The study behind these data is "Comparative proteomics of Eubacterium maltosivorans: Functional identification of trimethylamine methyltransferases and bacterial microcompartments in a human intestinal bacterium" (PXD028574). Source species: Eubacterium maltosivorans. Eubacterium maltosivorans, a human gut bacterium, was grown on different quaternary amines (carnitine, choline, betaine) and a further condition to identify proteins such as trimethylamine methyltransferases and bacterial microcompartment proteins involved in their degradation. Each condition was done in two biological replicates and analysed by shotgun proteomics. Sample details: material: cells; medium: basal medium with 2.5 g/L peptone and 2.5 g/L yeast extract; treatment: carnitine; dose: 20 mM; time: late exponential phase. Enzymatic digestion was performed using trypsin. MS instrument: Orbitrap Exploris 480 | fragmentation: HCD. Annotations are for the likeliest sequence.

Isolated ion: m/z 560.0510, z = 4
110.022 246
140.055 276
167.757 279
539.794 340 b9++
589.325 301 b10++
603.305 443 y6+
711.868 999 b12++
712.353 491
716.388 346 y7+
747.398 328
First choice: QRPRPNVTEVMNVIGNVEGK
Certainty: 0.90
Elemental formula: C94H161N31O30S; Share of listed intensity explained: 60%; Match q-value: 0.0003; Source protein: Ribose-phosphate pyrophosphokinase (prs, A0A4P9C7J1); Organism: Eubacterium maltosivorans; Measured neutral mass: 2236.175 Da